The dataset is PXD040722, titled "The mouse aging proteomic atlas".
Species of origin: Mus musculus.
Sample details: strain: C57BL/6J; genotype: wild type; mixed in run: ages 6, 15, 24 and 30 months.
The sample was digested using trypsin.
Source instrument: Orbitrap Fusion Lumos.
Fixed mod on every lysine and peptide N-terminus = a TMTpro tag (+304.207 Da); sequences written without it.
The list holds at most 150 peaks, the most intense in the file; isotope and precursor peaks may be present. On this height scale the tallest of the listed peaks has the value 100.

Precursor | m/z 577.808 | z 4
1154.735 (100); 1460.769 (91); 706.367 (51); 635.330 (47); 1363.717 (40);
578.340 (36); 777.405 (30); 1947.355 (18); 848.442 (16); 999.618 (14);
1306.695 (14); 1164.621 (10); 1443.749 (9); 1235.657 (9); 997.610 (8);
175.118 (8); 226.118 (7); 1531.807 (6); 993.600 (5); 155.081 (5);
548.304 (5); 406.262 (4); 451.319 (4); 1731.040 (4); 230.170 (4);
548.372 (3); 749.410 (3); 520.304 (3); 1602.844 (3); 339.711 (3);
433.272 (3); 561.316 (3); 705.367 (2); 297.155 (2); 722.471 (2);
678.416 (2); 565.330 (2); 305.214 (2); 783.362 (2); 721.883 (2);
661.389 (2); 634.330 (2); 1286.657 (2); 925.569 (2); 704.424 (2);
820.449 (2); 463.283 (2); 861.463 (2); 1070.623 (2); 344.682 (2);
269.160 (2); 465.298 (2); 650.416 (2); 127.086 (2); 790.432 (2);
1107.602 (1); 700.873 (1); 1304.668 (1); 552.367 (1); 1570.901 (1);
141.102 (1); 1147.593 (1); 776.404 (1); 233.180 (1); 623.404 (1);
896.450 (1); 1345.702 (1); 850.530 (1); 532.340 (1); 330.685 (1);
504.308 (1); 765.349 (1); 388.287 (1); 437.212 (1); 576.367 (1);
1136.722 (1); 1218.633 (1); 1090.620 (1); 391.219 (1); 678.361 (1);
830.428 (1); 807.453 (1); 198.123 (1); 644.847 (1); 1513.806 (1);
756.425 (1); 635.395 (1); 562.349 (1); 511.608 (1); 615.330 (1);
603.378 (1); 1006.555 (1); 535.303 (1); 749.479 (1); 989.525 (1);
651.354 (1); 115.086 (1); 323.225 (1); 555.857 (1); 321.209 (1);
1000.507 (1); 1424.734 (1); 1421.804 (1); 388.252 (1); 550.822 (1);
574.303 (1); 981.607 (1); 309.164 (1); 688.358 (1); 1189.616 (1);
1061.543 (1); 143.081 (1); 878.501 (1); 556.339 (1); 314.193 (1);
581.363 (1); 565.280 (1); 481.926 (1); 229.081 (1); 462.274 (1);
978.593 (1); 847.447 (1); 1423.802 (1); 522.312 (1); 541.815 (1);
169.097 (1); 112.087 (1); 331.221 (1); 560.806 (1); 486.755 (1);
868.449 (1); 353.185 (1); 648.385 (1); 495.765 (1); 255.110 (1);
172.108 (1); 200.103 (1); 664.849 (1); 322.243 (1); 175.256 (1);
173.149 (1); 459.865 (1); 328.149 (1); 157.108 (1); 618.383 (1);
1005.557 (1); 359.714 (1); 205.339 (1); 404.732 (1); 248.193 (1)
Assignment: TGGDAAAPGAAGTQAELPHRR, 99%
Modifications: only the fixed ones | Elemental formula: C90[13C]7H159N31[15N]2O32 | Theoretical neutral mass: 2307.2004 Da | Bond coverage: 19 of 20 | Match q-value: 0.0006 | Species: Mus musculus | Measured neutral mass: 2307.203 Da | Termini: one end was not made by the enzyme
Marked peaks: 1460.77: y14, 706.37: b5, 635.33: b4, 1363.72: y13, 777.41: b6, 848.44: b7, 1306.70: y12, 1164.62: y10, 1443.75: y14-NH3, 1235.66: y11, 175.12: y1, 226.12: internal APG, 1531.81: y15, 155.08: internal PG, 548.30: y4-NH3, 406.26: b1, 749.41: a6, 520.30: b3, 1602.84: y16, 339.71: y5^2+, 297.16: internal AAPG, 678.42: y5, 565.33: y4, 305.21: intact tag, 721.88: y14-H2O^2+, 661.39: y5-NH3, 820.45: a7, 463.28: b2, 861.46: y7-NH3, 127.09: internal PG-CO, 790.43: y6-NH3, 1107.60: y9, 141.10: internal AP-CO, 1147.59: y10-NH3, 1345.70: y13-H2O, 1218.63: y11-NH3, 391.22: internal PHR, 830.43: b7-H2O, 807.45: y6, 644.85: y12-H2O^2+, 1513.81: y15-H2O, 1006.56: y8, 989.53: y8-NH3, 115.09: internal AA-CO, 574.30: y10-NH3^2+, 688.36: b5-H2O, 143.08: internal AA, 878.50: y7, 314.19: y2-NH3, 169.10: internal AP, 112.09: imm(R-NH3), 331.22: y2, 172.11: internal QA-CO, 200.10: internal QA, 157.11: y1-H2O